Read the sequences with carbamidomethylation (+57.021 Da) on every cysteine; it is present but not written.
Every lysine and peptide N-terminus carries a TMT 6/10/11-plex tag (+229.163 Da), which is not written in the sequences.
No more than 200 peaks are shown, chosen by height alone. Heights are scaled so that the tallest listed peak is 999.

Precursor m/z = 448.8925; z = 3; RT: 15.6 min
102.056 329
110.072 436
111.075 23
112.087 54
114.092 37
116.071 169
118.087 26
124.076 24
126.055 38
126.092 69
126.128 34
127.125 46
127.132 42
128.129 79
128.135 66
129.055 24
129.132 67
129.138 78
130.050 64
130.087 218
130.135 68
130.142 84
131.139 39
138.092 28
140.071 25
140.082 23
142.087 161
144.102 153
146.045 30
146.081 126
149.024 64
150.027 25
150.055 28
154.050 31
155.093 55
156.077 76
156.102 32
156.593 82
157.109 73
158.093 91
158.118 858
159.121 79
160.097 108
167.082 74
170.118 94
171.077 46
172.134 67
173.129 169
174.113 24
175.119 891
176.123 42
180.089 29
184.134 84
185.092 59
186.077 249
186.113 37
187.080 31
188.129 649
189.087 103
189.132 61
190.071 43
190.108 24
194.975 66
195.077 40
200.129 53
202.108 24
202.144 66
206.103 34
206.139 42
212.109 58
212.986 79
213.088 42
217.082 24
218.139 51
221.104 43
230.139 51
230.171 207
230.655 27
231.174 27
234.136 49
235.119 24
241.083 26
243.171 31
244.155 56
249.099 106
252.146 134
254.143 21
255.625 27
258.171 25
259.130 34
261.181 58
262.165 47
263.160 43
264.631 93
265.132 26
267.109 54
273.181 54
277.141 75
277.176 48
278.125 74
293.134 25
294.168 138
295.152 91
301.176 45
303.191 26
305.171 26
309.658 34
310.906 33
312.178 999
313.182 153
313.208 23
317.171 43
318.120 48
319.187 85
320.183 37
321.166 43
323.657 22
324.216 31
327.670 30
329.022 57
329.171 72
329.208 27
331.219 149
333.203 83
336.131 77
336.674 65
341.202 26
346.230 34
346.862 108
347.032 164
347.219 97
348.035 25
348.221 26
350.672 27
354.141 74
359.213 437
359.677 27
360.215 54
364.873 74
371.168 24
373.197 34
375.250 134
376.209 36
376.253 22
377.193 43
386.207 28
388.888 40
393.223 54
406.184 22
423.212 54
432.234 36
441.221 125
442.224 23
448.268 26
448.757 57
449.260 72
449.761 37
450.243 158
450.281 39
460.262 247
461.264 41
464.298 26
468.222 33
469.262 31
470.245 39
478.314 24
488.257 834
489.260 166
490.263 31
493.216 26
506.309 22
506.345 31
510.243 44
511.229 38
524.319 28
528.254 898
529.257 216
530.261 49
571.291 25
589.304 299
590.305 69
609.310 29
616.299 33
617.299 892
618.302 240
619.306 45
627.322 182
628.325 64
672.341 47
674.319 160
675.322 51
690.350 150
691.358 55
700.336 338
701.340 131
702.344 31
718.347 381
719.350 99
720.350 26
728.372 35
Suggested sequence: EEETVSEHR
Chance of being right: 0.99
Modified residues: only the fixed ones | Precursor error: +2.7 ppm | Cleavages seen: 8 of 8 | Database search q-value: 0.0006 | From protein: Titin (Ttn, A2ASS6) | Position in protein: 10606-10614 | Precursor neutral mass: 1343.656 Da | Order not fixed by the main ion series: none
Assignments:
mz,ion
175.12,y1
312.18,y2
156.59,y2²⁺
441.22,y3
528.25,y4
264.63,y4²⁺
627.32,y5
728.37,y6
359.21,b1
488.26,b2
617.30,b3
718.35,b4
157.11,y1-H2O
158.09,y1-NH3
294.17,y2-H2O
295.15,y2-NH3
423.21,y3-H2O
212.11,y3-H2O²⁺
510.24,y4-H2O
511.23,y4-NH3
255.63,y4-H2O²⁺
609.31,y5-H2O
470.25,b2-H2O
700.34,b4-H2O
331.22,a1
460.26,a2
589.30,a3
690.35,a4
189.09,int SE-CO
217.08,int SE
249.10,int EH-H2O
267.11,int EH
336.13,int SEH-H2O
354.14,int SEH
102.06,imm(E)
110.07,imm(H)
112.09,imm(R-NH3)
230.17,cleaved tag
126.13,tag reporter
127.13,tag reporter
127.13,tag reporter
128.13,tag reporter
128.14,tag reporter
129.13,tag reporter
129.14,tag reporter
130.14,tag reporter
130.14,tag reporter
131.14,tag reporter
111.08,imm(H) isotope
176.12,y1 isotope
231.17,cleaved tag isotope
265.13,y4²⁺ isotope
313.18,y2 isotope
360.22,b1 isotope
442.22,y3 isotope
461.26,a2 isotope
489.26,b2 isotope
490.26,b2 2nd isotope
529.26,y4 isotope
530.26,y4 2nd isotope
590.31,a3 isotope
618.30,b3 isotope
619.31,b3 2nd isotope
628.33,y5 isotope
691.36,a4 isotope
701.34,b4-H2O isotope
702.34,b4-H2O 2nd isotope
719.35,b4 isotope
720.35,b4 2nd isotope

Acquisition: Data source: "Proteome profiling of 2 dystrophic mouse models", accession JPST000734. Sample source (organism): Mus musculus. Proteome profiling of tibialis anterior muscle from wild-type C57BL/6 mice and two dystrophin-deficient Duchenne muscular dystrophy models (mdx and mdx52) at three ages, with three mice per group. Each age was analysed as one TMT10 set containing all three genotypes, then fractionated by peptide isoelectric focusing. The sample: strain: C57BL/6 background; material: tibialis anterior muscle; health: mixed: healthy and Duchenne muscular dystrophy models; time: 16 weeks of age; multiplexed genotypes: wild type, mdx, mdx52 (3 mice each); fraction: IEF fraction 44. The protease here was trypsin. Data were collected with HCD fragmentation on Q Exactive.